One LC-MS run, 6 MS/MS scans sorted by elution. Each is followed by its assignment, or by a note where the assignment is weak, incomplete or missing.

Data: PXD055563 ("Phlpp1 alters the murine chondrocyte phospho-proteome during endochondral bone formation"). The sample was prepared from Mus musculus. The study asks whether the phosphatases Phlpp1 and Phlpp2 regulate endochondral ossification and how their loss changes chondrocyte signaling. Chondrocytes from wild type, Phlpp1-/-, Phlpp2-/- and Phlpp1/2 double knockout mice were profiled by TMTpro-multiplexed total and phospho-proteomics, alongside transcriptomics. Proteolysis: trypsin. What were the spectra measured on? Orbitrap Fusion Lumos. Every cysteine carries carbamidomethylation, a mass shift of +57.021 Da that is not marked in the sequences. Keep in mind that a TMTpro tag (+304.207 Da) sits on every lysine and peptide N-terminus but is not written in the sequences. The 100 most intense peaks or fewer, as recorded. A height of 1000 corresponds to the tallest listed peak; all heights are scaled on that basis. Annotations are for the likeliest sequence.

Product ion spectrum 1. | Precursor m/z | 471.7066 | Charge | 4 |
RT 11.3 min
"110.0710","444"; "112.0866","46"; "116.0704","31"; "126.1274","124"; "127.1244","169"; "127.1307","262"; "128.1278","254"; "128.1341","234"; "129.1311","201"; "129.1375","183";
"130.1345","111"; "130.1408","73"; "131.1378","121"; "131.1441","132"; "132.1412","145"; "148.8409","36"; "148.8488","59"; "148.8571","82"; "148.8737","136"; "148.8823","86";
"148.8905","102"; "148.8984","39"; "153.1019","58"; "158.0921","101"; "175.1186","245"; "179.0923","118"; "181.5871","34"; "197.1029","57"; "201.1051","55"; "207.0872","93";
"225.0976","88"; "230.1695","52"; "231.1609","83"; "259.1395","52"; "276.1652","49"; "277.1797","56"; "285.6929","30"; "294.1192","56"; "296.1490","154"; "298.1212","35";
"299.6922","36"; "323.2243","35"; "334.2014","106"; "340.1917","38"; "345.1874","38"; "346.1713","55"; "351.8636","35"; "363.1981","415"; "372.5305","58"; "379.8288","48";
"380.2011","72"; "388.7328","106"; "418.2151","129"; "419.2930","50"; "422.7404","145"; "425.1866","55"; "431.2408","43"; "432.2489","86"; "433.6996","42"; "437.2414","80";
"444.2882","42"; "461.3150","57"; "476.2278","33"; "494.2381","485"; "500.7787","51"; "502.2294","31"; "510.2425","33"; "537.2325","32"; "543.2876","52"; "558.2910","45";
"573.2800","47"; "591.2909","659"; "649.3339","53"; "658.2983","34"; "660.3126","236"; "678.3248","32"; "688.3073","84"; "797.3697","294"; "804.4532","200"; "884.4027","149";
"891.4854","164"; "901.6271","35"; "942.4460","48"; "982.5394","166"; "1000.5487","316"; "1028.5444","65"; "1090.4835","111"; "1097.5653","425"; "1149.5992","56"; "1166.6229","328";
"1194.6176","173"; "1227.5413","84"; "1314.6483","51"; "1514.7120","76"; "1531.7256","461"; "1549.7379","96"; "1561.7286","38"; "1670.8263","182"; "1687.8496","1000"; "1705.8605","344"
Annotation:
175.12	y1
276.17	y2
363.20	y3
494.24	y4
591.29	y5
296.15	y5 2+
461.32	b1
231.16	b1 2+
299.69	b2 2+
158.09	y1-NH3
259.14	y2-NH3
345.19	y3-H2O
346.17	y3-NH3
476.23	y4-H2O
573.28	y5-H2O
660.31	y6-H3PO4
797.37	y7-H3PO4
884.40	y8-H3PO4
334.20	b3-H3PO4 2+
804.45	b4-H3PO4
891.49	b5-H3PO4
1028.54	b6-H3PO4
110.07	imm H
112.09	imm R-NH3
126.13	tag reporter
127.12	tag reporter
127.13	tag reporter
128.13	tag reporter
128.13	tag reporter
129.13	tag reporter
129.14	tag reporter
130.13	tag reporter
130.14	tag reporter
131.14	tag reporter
131.14	tag reporter
132.14	tag reporter
ID: RHS[Phospho]HSHS[Phospho]PMSTR, probability 99%
Mods: phosphorylation on S3 and phosphorylation on S7; Molecular formula: C64[13C]7H117N25[15N]2O27P2S; From protein: Transformer-2 protein homolog beta (Tra2b, P62996); Residues whose order the peaks leave open: S3-S7

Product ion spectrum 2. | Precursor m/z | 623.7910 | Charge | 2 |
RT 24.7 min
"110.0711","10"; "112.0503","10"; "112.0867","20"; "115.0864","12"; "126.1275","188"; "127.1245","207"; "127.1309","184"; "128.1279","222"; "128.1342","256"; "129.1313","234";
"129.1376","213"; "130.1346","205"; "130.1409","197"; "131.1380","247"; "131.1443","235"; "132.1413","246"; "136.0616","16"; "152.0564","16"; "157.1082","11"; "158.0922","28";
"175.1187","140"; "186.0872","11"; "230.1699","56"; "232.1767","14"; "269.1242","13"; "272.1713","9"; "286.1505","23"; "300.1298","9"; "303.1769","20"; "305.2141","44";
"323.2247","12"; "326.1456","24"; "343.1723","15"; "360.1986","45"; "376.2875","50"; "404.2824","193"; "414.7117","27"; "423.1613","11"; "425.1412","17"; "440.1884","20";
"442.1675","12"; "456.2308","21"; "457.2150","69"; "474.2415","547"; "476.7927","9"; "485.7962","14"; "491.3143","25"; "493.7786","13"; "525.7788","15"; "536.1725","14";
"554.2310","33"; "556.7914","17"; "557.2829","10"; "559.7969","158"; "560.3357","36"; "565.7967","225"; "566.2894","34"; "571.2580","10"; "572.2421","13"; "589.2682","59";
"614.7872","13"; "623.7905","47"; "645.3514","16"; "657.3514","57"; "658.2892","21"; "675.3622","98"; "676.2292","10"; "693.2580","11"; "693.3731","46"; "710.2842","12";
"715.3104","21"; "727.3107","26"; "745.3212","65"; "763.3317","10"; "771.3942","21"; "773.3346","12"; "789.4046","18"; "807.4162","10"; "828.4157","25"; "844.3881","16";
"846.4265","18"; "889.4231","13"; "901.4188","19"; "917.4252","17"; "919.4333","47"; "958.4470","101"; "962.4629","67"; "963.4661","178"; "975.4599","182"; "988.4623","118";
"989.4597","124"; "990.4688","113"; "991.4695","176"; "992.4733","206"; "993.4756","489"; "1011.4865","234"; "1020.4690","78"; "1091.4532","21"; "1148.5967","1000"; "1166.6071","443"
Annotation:
175.12	y1
303.18	y2
360.20	y3
474.24	y4
589.27	y5
404.28	b1
491.31	b2
773.33	b4
157.11	y1-H2O
158.09	y1-NH3
286.15	y2-NH3
343.17	y3-NH3
456.23	y4-H2O
457.22	y4-NH3
571.26	y5-H2O
572.24	y5-NH3
658.29	y6-H3PO4
745.32	y7-H3PO4
560.34	b3-H3PO4
675.36	b4-H3PO4
789.40	b5-H3PO4
846.43	b6-H3PO4
376.29	a1
614.79	prec-H2O 2+
623.79	prec 2+
300.13	internal-NGQ
112.09	imm R-NH3
305.21	whole tag
126.13	tag reporter
127.12	tag reporter
127.13	tag reporter
128.13	tag reporter
128.13	tag reporter
129.13	tag reporter
129.14	tag reporter
130.13	tag reporter
130.14	tag reporter
131.14	tag reporter
131.14	tag reporter
132.14	tag reporter
ID: VSS[Phospho]DNGQR, probability 99%
Mods: phosphorylation on S3; Molecular formula: C40[13C]7H81N14[15N]2O21P; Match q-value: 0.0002; From protein: Phosphatidylcholine:ceramide cholinephosphotransferase 1 (Sgms1, Q8VCQ6); Residues whose order the peaks leave open: none

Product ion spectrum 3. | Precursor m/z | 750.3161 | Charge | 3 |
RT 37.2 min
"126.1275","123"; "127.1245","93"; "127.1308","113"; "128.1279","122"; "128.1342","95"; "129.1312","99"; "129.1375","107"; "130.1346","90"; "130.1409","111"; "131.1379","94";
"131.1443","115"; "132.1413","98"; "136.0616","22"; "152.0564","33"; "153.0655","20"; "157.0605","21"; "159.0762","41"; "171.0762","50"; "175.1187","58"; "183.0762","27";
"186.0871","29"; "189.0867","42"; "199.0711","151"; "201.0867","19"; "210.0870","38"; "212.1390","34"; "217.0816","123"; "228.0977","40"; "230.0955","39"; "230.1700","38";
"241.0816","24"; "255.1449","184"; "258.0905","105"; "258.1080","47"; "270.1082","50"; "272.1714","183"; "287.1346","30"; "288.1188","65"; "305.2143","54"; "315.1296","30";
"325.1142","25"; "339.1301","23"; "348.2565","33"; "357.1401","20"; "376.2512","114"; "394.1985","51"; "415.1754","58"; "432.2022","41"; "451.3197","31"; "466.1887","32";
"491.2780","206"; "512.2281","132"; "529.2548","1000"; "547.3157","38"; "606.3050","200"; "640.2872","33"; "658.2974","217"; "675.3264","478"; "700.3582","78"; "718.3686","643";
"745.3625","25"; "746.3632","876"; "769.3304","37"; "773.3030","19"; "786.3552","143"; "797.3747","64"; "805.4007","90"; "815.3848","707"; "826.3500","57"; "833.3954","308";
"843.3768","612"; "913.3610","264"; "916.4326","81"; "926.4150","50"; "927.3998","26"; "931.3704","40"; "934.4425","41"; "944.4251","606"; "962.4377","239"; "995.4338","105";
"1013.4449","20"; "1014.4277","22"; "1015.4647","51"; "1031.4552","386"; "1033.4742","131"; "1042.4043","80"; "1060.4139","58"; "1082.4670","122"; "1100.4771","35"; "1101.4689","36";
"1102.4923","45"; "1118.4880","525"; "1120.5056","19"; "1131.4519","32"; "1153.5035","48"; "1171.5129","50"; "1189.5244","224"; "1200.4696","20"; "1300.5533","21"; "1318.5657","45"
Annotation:
175.12	y1
272.17	y2
432.20	y3
529.25	y4
658.30	y5
786.36	y6
843.38	y7
944.43	y8
1031.46	y9
1118.49	y10
1189.52	y11
1318.57	y12
376.25	b1
491.28	b2
606.31	b3
773.30	b4
931.37	b6
1060.41	b7
1131.45	b8
255.14	y2-NH3
415.18	y3-NH3
512.23	y4-NH3
640.29	y5-H2O
769.33	y6-NH3
826.35	y7-NH3
926.42	y8-H2O
927.40	y8-NH3
1013.44	y9-H2O
1014.43	y9-NH3
1100.48	y10-H2O
1101.47	y10-NH3
1171.51	y11-H2O
1300.55	y12-H2O
675.33	b4-H3PO4
746.36	b5-H3PO4
833.40	b6-H3PO4
913.36	b6-H2O
962.44	b7-H3PO4
1042.40	b7-H2O
1033.47	b8-H3PO4
1120.51	b9-H3PO4
1200.47	b9-H2O
348.26	a1
159.08	internal-AS
171.08	internal-ST-H2O
183.08	internal-EA-H2O
186.09	internal-GQ
189.09	internal-ST
199.07	internal-SE-H2O
201.09	internal-EA
217.08	internal-SE
230.10	internal-PC-CO
258.09	internal-PC
258.11	internal-QE
270.11	internal-ASE-H2O
287.13	internal-TGQ
288.12	internal-ASE
315.13	internal-GQE
305.21	whole tag
126.13	tag reporter
127.12	tag reporter
127.13	tag reporter
128.13	tag reporter
128.13	tag reporter
129.13	tag reporter
129.14	tag reporter
130.13	tag reporter
130.14	tag reporter
131.14	tag reporter
131.14	tag reporter
132.14	tag reporter
ID: ADDS[Phospho]ASEASSTGQEPCPR, probability 99%
Mods: phosphorylation on S4; Molecular formula: C79[13C]7H139N24[15N]2O40PS; From protein: Kelch domain-containing protein 4 (Klhdc4, Q921I2); Residues whose order the peaks leave open: A5-S6

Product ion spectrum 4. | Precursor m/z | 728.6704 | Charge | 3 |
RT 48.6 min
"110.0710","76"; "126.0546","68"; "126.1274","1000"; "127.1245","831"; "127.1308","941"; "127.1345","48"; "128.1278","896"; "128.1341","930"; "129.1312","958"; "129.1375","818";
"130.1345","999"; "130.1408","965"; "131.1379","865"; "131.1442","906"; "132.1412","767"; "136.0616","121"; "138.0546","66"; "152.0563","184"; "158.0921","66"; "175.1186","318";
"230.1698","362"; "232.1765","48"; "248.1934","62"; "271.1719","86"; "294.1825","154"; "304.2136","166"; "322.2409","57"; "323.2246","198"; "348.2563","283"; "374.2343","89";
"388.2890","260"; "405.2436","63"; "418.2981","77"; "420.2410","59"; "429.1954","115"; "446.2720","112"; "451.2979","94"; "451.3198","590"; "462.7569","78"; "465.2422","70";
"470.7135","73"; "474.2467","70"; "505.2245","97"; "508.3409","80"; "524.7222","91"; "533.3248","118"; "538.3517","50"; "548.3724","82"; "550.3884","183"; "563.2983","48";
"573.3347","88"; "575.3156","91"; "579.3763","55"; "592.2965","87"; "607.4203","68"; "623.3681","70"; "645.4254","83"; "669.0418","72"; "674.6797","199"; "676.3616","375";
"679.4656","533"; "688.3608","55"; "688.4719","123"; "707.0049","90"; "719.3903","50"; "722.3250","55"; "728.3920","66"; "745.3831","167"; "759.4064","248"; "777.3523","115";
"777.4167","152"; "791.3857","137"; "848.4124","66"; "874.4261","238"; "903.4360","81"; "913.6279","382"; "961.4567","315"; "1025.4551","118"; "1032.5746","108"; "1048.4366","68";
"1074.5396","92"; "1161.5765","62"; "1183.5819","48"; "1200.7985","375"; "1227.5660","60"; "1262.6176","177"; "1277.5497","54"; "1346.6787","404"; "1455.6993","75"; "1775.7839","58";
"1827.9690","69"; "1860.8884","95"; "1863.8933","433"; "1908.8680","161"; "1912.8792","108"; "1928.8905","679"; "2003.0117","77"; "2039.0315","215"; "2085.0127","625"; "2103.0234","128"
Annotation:
175.12	y1
607.42	y2
304.21	y2 2+
405.24	y4 2+
462.76	y5 2+
1183.58	y8
592.30	y8 2+
418.30	b1
533.32	b2
719.39	b4
158.09	y1-NH3
777.35	y12-H3PO4 2+
903.44	b6-H3PO4
1277.55	b10-H3PO4
126.13	tag reporter
127.12	tag reporter
127.13	tag reporter
127.13	tag reporter
128.13	tag reporter
128.13	tag reporter
129.13	tag reporter
129.14	tag reporter
130.13	tag reporter
130.14	tag reporter
131.14	tag reporter
131.14	tag reporter
132.14	tag reporter
ID: LDADS[Phospho]DSGDDSDKR, probability 90%
Mods: phosphorylation on S5; Molecular formula: C72[13C]14H141N20[15N]4O39P; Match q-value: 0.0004; From protein: Isoform 3 of Kinesin-like protein KIF1B (Kif1b, Q60575-3); Residues whose order the peaks leave open: A3-D4, S5-D6, S7-D9, S11-D12

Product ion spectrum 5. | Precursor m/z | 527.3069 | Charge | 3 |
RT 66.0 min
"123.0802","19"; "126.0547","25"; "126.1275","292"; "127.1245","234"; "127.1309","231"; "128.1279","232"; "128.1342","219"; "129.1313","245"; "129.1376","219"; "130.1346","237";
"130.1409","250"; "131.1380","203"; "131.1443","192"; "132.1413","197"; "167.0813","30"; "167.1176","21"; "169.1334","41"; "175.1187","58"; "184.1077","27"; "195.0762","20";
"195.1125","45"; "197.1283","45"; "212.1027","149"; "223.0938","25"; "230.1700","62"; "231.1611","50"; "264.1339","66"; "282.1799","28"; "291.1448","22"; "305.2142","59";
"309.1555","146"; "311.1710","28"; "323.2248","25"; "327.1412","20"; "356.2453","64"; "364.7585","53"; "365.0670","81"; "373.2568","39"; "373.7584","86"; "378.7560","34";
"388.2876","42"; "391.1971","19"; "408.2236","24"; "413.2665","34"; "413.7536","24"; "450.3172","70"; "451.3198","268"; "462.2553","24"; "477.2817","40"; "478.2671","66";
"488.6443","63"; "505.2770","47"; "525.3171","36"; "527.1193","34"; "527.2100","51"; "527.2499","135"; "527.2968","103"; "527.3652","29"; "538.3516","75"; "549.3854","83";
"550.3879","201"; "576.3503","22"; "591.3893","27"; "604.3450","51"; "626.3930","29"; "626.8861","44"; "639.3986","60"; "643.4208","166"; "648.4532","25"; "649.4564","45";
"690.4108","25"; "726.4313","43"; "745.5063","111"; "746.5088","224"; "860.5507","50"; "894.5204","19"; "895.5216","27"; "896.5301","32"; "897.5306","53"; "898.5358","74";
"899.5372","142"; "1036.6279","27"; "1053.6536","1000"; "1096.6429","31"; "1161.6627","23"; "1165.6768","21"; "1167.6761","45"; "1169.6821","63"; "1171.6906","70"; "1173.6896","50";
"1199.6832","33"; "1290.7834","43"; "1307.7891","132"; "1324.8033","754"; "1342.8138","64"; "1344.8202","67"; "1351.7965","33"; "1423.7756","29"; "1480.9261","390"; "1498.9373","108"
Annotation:
451.32	y1
538.35	y2
639.40	y3
726.43	y4
231.16	b1 2+
643.42	b3-H3PO4
378.76	b4-H3PO4 2+
462.26	b5-H2O 2+
305.21	whole tag
126.13	tag reporter
127.12	tag reporter
127.13	tag reporter
128.13	tag reporter
128.13	tag reporter
129.13	tag reporter
129.14	tag reporter
130.13	tag reporter
130.14	tag reporter
131.14	tag reporter
131.14	tag reporter
132.14	tag reporter
ID: RLS[Phospho]LSTSK, probability 90%
Mods: phosphorylation on S3; Molecular formula: C53[13C]14H121N14[15N]4O22P; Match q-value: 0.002; From protein: Delta-1-pyrroline-5-carboxylate synthase (Aldh18a1, Q9Z110); Residues whose order the peaks leave open: L2-L4

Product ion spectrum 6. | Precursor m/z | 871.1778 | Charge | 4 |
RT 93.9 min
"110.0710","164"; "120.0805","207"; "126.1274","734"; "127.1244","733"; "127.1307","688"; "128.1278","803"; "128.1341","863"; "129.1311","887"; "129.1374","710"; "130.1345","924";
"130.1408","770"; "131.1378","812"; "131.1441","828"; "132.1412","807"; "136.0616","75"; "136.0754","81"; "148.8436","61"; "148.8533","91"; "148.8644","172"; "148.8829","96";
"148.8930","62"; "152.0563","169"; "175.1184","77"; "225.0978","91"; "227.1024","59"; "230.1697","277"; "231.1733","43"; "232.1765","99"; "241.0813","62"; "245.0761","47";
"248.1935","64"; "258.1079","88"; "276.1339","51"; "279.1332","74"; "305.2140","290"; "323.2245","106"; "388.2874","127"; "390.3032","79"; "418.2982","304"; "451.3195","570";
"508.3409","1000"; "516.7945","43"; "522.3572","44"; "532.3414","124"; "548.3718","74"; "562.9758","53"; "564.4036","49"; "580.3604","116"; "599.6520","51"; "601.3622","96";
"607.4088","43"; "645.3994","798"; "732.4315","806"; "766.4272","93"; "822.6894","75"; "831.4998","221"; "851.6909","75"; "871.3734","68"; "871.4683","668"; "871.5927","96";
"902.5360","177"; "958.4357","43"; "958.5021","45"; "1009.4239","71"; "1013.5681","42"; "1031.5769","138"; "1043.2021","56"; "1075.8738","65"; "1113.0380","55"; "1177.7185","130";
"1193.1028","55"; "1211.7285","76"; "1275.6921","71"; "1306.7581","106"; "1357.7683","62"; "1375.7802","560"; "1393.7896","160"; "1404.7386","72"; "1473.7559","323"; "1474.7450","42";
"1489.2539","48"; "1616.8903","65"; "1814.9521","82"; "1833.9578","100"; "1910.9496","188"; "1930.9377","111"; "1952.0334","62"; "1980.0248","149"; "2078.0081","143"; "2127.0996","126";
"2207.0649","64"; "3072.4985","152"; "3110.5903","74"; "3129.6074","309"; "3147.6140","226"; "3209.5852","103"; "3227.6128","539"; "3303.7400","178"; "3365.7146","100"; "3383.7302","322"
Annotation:
451.32	y1
508.34	y2
645.40	y3
732.43	y4
831.50	y5
902.54	y6
1031.58	y7
1910.95	y15
418.30	b1
532.34	b2
1275.69	b6
1404.74	b7
1013.57	y7-H2O
601.36	b3-H3PO4
1177.72	b6-H3PO4
1306.76	b7-H3PO4
1473.76	b8-H3PO4
1930.94	b13-H3PO4
2078.01	b14-H3PO4
1113.04	b15-H3PO4 2+
390.30	a1
225.10	internal-SH
258.11	internal-QE
276.13	internal-FQ
110.07	imm H
120.08	imm F
305.21	whole tag
126.13	tag reporter
127.12	tag reporter
127.13	tag reporter
128.13	tag reporter
128.13	tag reporter
129.13	tag reporter
129.14	tag reporter
130.13	tag reporter
130.14	tag reporter
131.14	tag reporter
131.14	tag reporter
132.14	tag reporter
ID: INS[Phospho]SGKES[Phospho]PGSSEFFQEAVSHGK, probability 55%; alternatively INSS[Phospho]GKES[Phospho]PGSSEFFQEAVSHGK, probability 25%; alternatively INS[Phospho]SGKESPGSS[Phospho]EFFQEAVSHGK, probability 5%; alternatively INS[Phospho]SGKESPGS[Phospho]SEFFQEAVSHGK, probability 5%
From protein: Mesoderm induction early response protein 1 (Mier1, Q5UAK0)